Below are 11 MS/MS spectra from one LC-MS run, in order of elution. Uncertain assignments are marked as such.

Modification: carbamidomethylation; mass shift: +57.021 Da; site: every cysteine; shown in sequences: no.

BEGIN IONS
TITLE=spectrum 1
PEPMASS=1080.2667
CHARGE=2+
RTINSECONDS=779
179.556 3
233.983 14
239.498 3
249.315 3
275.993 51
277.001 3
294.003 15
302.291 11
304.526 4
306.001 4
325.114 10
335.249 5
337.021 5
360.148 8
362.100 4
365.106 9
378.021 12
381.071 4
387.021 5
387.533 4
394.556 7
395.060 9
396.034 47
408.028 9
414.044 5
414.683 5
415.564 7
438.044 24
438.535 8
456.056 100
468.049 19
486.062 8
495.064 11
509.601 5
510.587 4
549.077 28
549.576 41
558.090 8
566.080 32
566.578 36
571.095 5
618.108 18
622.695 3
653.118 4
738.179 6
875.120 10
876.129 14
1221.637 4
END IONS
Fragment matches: none
Assignment: unknown

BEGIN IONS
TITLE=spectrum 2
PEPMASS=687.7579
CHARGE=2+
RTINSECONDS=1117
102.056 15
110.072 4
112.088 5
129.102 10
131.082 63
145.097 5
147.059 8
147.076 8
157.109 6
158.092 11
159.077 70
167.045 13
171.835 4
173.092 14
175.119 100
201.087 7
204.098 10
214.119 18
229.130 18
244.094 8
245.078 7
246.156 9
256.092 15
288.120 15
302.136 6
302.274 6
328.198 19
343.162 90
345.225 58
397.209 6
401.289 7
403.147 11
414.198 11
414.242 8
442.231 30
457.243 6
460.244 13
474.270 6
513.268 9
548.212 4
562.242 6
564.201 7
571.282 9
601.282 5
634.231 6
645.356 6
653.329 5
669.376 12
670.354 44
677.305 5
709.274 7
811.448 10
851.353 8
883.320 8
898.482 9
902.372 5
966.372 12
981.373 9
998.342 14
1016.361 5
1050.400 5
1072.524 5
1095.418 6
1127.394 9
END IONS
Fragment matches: none
Assignment: none found

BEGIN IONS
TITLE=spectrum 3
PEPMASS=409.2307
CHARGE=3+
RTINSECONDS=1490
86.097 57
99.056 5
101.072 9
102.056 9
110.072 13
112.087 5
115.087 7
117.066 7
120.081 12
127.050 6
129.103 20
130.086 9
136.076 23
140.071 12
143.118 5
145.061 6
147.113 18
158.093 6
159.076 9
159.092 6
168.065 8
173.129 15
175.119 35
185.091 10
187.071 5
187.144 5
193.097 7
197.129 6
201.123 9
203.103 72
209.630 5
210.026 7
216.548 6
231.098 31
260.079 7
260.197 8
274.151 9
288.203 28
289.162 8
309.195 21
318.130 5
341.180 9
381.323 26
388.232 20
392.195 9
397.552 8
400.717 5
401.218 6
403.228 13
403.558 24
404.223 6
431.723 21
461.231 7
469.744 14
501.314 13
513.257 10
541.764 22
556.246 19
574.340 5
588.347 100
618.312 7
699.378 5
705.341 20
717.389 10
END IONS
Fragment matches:
| m/z | ion |
|---|---|
| 175.119 | y1 +R |
| 288.203 | y2 +L |
| 403.228 | y3 +D |
| 309.195 | y7^3 |
| 469.744 | b8^2 |
| 461.231 | b8-NH3^2 |
| 101.072 | a1 |
| 158.093 | a2 |
| 403.558 | p-NH3^3 |
| 86.097 | imm(L/I) |
| 112.087 | imm(R-NH3) |
Assignment: QGDIRRPDLR, unlikely, 35%; something else, likely, 65%

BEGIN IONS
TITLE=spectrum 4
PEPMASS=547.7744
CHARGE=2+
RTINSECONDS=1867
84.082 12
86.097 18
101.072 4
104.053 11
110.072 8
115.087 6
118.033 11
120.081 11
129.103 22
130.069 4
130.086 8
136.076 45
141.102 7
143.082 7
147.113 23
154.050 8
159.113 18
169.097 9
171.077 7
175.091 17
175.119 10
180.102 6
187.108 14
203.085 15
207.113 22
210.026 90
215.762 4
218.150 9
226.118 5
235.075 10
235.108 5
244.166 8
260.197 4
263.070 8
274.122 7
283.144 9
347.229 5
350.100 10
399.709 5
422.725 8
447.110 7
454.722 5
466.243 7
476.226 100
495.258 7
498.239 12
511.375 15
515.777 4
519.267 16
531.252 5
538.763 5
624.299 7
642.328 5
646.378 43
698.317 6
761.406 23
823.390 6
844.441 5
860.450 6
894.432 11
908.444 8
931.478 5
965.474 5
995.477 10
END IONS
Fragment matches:
| m/z | ion |
|---|---|
| 147.113 | y1 +K |
| 260.197 | y2 +L |
| 347.229 | y3 +S |
| 646.378 | y6 +PTT |
| 761.406 | y7 +D |
| 908.444 | y8 +M(ox) |
| 454.722 | y8^2 |
| 995.477 | y9 +S |
| 498.239 | y9^2 |
| 187.108 | b2 +VS |
| 129.103 | y1-H2O |
| 130.086 | y1-NH3 |
| 844.441 | y8-CH4SO |
| 422.725 | y8-CH4SO^2 |
| 931.478 | y9-CH4SO |
| 466.243 | y9-CH4SO^2 |
| 169.097 | b2-H2O |
| 159.113 | a2 |
| 515.777 | p-CH4SO^2 |
| 538.763 | p-H2O^2 |
| 350.100 | int SM(ox)D |
| 84.082 | imm(K-NH3) |
| 86.097 | imm(L/I) |
| 104.053 | imm(M) |
Assignment: VSM(ox)DPTTSLK, probable, 95%
Calculated mass: 1093.5325 Da
Protein match: Uncharacterized protein (Esi_0149_0065, D7FKW6)
Probable second peptide in the scan: MAAAQFNTDK (2+, m/z 548.76): b2 203.085, b3 274.122, y5 624.299, y7 823.390, y8 894.432, y9 965.474

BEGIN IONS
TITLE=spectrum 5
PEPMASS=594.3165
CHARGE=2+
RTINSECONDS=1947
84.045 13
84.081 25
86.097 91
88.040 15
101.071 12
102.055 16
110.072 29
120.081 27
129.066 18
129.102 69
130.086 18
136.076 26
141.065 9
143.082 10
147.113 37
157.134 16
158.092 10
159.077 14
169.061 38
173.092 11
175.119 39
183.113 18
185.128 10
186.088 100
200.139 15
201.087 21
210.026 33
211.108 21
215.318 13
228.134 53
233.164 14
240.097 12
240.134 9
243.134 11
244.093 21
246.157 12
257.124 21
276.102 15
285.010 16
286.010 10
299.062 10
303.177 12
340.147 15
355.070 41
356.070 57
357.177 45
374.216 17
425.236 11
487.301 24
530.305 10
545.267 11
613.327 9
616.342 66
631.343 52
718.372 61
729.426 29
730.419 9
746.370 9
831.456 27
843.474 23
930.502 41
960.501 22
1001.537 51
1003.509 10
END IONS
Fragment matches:
| m/z | ion |
|---|---|
| 147.113 | y1 +K |
| 718.372 | y7 |
| 831.456 | y8 +I |
| 960.501 | y9 +E |
| 228.134 | b2 +QV |
| 357.177 | b3 +E |
| 129.102 | y1-H2O |
| 130.086 | y1-NH3 |
| 211.108 | b2-NH3 |
| 340.147 | b3-NH3 |
| 101.071 | a1 |
| 200.139 | a2 |
| 84.045 | imm(E-H2O) |
| 84.081 | imm(K-NH3) |
| 86.097 | imm(L/I) |
| 88.040 | imm(D) |
| 102.055 | imm(E) |
Assignment: QVEIDKADAAK, likely, 70%; something else, unlikely, 30%

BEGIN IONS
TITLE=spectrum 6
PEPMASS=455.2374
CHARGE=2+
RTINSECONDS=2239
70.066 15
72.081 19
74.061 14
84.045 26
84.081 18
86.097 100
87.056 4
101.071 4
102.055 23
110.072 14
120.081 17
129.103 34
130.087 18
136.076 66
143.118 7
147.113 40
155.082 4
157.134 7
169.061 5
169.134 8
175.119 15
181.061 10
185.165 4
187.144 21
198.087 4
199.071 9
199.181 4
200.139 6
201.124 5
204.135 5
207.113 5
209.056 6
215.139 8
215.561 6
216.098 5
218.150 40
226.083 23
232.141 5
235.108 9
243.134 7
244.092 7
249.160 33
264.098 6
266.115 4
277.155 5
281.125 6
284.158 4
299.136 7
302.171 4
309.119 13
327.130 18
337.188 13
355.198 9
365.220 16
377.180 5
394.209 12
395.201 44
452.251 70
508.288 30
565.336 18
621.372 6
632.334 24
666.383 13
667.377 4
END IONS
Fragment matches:
| m/z | ion |
|---|---|
| 147.113 | y1 +K |
| 218.150 | y2 +A |
| 365.220 | y3 +F |
| 452.251 | y4 +S |
| 565.336 | y5 +L |
| 666.383 | y6 +T |
| 244.092 | b2 +EN |
| 129.103 | y1-H2O |
| 130.087 | y1-NH3 |
| 200.139 | y2-H2O |
| 201.124 | y2-NH3 |
| 226.083 | b2-H2O |
| 327.130 | b3-H2O |
| 102.055 | a1 |
| 216.098 | a2 |
| 187.144 | int TL-CO |
| 207.113 | int SF-CO |
| 215.139 | int TL |
| 235.108 | int SF |
| 302.171 | int TLS |
| 74.061 | imm(T) |
| 84.045 | imm(E-H2O) |
| 84.081 | imm(K-NH3) |
| 86.097 | imm(L/I) |
| 87.056 | imm(N) |
| 120.081 | imm(F) |
Assignment: ENTLSFAK, confident, 98%
Calculated mass: 908.4603 Da
Protein match: DUF1995 domain-containing protein (Esi_0071_0071, D7G642)

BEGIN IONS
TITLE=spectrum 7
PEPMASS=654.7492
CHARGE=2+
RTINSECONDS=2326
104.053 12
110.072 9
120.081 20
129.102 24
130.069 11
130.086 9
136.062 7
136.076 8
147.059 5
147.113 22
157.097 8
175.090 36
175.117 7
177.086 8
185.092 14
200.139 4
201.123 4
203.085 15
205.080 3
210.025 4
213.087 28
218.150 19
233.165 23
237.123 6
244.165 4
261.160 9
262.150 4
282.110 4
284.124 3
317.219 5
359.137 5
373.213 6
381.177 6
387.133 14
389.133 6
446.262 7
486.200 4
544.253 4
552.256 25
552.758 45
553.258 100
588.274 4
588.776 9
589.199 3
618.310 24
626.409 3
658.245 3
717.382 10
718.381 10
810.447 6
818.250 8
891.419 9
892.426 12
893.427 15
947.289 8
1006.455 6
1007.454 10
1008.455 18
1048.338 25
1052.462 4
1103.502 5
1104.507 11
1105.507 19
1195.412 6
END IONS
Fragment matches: none
Assignment: not identified

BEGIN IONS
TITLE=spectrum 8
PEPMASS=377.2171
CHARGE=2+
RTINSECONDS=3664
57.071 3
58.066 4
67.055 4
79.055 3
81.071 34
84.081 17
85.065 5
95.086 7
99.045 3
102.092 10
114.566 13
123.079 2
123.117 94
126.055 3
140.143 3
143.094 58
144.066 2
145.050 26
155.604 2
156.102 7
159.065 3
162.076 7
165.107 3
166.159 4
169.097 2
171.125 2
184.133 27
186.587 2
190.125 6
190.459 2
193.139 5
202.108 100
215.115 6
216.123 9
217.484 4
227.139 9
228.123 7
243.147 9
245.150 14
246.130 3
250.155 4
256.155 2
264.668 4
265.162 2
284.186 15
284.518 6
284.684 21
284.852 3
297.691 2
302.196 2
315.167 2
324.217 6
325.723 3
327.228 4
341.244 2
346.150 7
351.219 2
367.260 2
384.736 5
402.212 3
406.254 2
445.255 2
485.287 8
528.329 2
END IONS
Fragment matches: none
Assignment: no confident match

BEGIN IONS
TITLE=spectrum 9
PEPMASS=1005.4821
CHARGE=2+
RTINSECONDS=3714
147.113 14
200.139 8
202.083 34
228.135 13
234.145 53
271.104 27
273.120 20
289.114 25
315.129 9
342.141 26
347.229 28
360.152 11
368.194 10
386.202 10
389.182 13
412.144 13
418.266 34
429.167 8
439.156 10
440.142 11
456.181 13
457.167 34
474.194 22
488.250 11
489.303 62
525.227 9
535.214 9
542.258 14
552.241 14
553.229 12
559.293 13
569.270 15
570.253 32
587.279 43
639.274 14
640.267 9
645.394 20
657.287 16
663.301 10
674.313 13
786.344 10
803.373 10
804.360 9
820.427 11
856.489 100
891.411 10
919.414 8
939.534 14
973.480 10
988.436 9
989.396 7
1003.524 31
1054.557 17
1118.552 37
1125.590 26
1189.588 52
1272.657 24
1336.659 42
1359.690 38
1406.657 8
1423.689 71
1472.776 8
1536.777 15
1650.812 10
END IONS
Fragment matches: none
Assignment: none found

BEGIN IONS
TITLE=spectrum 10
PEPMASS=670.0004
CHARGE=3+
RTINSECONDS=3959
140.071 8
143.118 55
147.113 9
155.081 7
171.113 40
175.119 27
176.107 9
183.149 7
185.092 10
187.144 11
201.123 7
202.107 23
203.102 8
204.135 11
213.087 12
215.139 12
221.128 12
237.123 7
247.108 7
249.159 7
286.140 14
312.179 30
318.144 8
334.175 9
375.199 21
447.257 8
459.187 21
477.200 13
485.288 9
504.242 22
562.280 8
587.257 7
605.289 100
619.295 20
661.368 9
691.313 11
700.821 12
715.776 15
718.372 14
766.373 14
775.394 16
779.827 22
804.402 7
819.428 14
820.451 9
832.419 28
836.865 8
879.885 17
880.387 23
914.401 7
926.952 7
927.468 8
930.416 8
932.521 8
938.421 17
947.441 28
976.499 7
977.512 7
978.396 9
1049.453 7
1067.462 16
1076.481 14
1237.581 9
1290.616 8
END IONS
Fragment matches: none
Assignment: not identified

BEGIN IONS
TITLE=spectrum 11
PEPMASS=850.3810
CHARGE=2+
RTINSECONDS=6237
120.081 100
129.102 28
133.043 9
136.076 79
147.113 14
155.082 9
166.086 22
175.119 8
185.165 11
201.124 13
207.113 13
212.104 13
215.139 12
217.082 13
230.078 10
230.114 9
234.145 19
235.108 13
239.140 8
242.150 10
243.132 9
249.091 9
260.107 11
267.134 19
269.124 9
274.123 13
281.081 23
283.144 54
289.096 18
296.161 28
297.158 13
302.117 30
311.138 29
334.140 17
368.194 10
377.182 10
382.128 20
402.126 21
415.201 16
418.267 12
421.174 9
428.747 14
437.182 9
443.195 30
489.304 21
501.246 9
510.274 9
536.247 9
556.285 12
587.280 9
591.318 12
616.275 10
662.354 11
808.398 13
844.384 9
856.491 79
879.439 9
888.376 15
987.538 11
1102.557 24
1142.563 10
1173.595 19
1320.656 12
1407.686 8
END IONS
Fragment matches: none
Assignment: unknown

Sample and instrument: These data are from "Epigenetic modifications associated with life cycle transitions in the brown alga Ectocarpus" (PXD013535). Biological source: Ectocarpus siliculosus. The sample: strain: Ec32; material: histones from isolated nuclei; extract: acid-extracted histones, SDS-PAGE gel band, protease digest. Protein cleavage by trypsin. Which instrument and fragmentation? Q Exactive HF-X and HCD.